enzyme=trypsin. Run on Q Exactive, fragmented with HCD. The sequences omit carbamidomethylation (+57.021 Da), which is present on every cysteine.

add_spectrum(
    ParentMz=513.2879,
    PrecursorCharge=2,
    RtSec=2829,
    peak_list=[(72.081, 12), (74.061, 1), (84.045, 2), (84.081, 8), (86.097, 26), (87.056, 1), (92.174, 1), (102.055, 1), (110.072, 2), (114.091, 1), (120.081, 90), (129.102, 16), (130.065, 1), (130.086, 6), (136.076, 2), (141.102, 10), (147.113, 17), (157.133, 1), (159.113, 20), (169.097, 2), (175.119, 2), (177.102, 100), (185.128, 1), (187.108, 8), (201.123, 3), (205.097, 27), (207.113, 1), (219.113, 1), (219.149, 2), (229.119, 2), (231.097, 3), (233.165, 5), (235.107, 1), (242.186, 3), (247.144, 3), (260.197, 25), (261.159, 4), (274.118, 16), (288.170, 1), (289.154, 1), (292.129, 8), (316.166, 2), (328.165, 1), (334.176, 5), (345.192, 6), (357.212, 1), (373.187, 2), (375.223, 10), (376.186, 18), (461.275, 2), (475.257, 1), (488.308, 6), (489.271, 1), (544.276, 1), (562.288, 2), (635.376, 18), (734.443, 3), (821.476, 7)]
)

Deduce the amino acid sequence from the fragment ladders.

A precursor at m/z 513.2879 with charge 2+ means a neutral mass of 1024.561 Da.

y ladder, starting at 19.018 for water plus a proton, read from the C-terminus:
y1 147.113: +128.095 = K
y2 260.197: +113.084 = L/I
y3 375.223: +115.026 = D
y4 488.308: +113.085 = L/I
y5 635.376: +147.068 = F
y6 734.443: +99.067 = V
y7 821.476: +87.033 = S
MH+ - last y ion: 204.09 = a mass that would fit F + G

b-ion ladder, read starting at the N-terminus, from a single proton (1.007):
b2 205.097: +204.090 = a mass that would fit F + G
b3 292.129: +87.032 = S

These singly charged ions give only part of the sequence: {204.090}SVFLDLK. Each L may be isoleucine.

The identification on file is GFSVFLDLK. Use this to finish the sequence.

GF weighs 204.090, for the gap of 204.090.
The whole peptide comes to 1024.559 Da, against 1024.561 measured.

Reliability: secure
Fragment matches:
V immonium	72.081
K-NH3 immonium	84.081
L/I immonium	86.097
F immonium	120.081
y1-H2O	129.102
y1-NH3	130.086
y1	147.113
internal SV-CO	159.113
internal SV-H2O	169.097
a2	177.102
internal SV	187.108
internal LD-CO	201.123
b2	205.097
internal FS-CO	207.113
internal VF-CO	219.149
internal LD	229.119
internal FL-CO	233.165
internal FS	235.107
y2-H2O	242.186
internal VF	247.144
y2	260.197
internal FL	261.159
b3-H2O	274.118
b3	292.129
internal FSV-H2O	316.166
internal FSV	334.176
y3-H2O	357.212
b4-H2O	373.187
y3	375.223
internal FLD	376.186
internal VFLD	475.257
y4	488.308
internal FLDL	489.271
y5	635.376
y6	734.443
y7	821.476